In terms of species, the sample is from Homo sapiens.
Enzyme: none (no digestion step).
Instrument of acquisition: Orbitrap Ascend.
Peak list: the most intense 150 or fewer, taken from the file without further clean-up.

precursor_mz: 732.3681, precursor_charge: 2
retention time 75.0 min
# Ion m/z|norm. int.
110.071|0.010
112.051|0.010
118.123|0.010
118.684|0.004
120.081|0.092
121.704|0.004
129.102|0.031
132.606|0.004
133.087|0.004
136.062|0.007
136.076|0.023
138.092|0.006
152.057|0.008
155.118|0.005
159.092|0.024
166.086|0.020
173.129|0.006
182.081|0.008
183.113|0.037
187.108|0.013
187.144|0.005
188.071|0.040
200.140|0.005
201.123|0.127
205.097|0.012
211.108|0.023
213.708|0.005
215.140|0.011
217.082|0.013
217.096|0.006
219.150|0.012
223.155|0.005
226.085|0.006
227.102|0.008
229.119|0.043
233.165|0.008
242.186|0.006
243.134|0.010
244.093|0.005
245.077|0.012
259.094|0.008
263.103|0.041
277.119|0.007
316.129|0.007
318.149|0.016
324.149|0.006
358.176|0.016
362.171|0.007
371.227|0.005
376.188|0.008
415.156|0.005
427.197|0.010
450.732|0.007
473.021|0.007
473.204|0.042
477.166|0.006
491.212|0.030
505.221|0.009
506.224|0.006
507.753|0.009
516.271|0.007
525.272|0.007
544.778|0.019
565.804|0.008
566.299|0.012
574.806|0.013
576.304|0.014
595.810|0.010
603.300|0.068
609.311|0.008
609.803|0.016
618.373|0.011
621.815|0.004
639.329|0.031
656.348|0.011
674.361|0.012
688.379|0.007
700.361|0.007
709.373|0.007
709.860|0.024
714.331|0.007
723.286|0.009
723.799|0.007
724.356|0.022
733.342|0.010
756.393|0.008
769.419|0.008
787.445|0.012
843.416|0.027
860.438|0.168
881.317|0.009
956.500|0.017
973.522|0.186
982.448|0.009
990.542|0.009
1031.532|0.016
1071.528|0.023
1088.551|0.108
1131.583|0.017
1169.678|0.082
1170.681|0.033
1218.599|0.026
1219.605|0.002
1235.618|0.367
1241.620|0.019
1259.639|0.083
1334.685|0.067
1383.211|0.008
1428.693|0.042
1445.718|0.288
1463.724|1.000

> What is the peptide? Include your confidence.
EVFDLKERNQW (near certain)

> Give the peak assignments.
1463.724 -> precursor, 1235.618 -> y9, 973.522 -> y7, 860.438 -> y6, 201.123 -> a2, 1088.551 -> y8, 120.081 -> F immonium, 1259.639 -> b10, 603.300 -> y4, 1334.685 -> y10, 229.119 -> b2, 473.204 -> b4-H2O, 263.103 -> int. FD, 491.212 -> b4, 1218.599 -> y9-NH3, 159.092 -> W immonium, 211.108 -> b2-H2O, 1071.528 -> y8-NH3, 1241.620 -> b10-H2O, 544.778 -> y8++, 1131.583 -> b9, 956.500 -> y7-NH3, 609.803 -> y9-NH3++, 358.176 -> b3-H2O, 566.299 -> b9++, 205.097 -> y1, 609.311 -> y9-H2O++, 376.188 -> b3, 316.129 -> y2-NH3, 362.171 -> int. VFD, 714.331 -> y5-H2O, 242.186 -> int. LK, 371.227 -> int. LKE, 621.815 -> b10-NH3++, 1219.605 -> y9-NH3 13C

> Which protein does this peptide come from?
Sorting nexin-13 (SNX13, Q9Y5W8), residues 793 to 803.

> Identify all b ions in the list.
b2, b3, b4, b9 and b10.

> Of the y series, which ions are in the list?
y1, y4, y6, y7, y8, y9 and y10.